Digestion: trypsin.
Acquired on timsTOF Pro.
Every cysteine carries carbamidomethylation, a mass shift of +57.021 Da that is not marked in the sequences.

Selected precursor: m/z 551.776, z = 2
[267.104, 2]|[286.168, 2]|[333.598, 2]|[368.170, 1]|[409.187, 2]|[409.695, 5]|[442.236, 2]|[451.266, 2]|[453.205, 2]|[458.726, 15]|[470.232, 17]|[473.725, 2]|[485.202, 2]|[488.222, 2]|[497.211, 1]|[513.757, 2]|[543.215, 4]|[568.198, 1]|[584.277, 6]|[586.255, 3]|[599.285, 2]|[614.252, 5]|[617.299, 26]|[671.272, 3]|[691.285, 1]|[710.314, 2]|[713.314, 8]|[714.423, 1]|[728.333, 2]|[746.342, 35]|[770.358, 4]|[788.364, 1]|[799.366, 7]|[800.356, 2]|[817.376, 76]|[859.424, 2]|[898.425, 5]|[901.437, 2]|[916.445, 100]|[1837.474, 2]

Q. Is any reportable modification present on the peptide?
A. No reportable modification.

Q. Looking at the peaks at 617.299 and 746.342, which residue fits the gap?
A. Difference 129.043, in line with glutamate (E) (residue mass 129.043).

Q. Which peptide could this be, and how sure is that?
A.
- SVVAEFHEGK (99%)

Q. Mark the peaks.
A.
470.232: y4
617.299: y5 +F
746.342: y6 +E
817.376: y7 +A
916.445: y8 +V
458.726: y8^2
453.205: y4-17
599.285: y5-18
728.333: y6-18
799.366: y7-18
800.356: y7-17
543.215: int. EFHE

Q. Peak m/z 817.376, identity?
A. The signal at m/z 817.376 is annotated y7: the last 7 residues (AEFHEGK), charge 1+.

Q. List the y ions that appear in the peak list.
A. y4, y5, y6, y7 and y8.

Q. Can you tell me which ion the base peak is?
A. For m/z 916.445, the assignment is y8: the last 8 residues (VAEFHEGK), charge 1+.

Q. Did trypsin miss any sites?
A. No site was missed.